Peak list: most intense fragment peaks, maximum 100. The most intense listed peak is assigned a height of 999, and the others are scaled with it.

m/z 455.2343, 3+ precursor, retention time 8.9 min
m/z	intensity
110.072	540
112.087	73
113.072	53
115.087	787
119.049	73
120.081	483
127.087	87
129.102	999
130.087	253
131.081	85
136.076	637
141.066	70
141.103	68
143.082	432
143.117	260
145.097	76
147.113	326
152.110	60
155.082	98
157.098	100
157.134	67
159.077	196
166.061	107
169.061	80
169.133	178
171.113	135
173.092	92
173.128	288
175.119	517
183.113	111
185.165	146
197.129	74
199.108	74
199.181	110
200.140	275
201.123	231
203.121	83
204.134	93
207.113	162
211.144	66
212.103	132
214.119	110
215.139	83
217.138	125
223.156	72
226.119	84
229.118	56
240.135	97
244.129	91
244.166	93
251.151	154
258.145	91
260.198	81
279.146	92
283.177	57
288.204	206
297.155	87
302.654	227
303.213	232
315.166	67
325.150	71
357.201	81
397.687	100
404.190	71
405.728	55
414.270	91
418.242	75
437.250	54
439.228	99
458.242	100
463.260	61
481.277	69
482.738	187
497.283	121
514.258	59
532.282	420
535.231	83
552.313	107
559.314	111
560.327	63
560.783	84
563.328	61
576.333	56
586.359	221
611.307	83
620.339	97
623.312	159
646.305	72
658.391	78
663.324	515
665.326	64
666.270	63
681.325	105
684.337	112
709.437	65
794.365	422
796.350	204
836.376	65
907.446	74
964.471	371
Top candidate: AATGVGLMMNDRK
How sure: 99%
Modifications: none
Chemical formula: C55H98N18O18S2
Calculated monoisotopic mass: 1362.6748 Da
Cleavages seen: 10 of 12
From protein: S-(hydroxymethyl)glutathione dehydrogenase (LOC100828897, I1IDV1)
Species: Brachypodium distachyon
Precursor neutral mass: 1362.681 Da
What each peak is:
mz,ion
129.10,y1-H2O
115.09,a2
663.32,y5
143.08,b2
794.37,y6
532.28,y4
964.47,y8
147.11,y1
130.09,y1-NH3
303.21,y2
482.74,y8++
214.12,int(GVG)
552.31,b7-H2O
397.69,y6++
439.23,b6-H2O
240.14,int(TGV-H2O)
258.15,int(TGV)
244.13,b3
560.78,y10++
226.12,b3-H2O
611.31,y11++
418.24,y3
907.45,y7
112.09,immonium R-NH3
646.31,y5-NH3
315.17,int(TGVG)
152.11,y2++

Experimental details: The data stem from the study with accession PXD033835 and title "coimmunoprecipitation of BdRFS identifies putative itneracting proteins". Sample origin: Brachypodium distachyon. The study looks for proteins that interact with the Brachypodium distachyon Regulator of Stress and Flowering protein (BdRFS) in healthy leaf tissue. An N-terminally His-SUMO-tagged BdRFS, truncated by its first 45 residues to make it soluble, was used as bait for co-immunoprecipitation, and the eluted proteins were identified by LC-MS/MS. Sample details: material: leaf; health: healthy; extract: co-immunoprecipitation eluate, in-gel trypsin digest. The proteins underwent trypsin digestion. Run on Q Exactive HF, fragmented with HCD.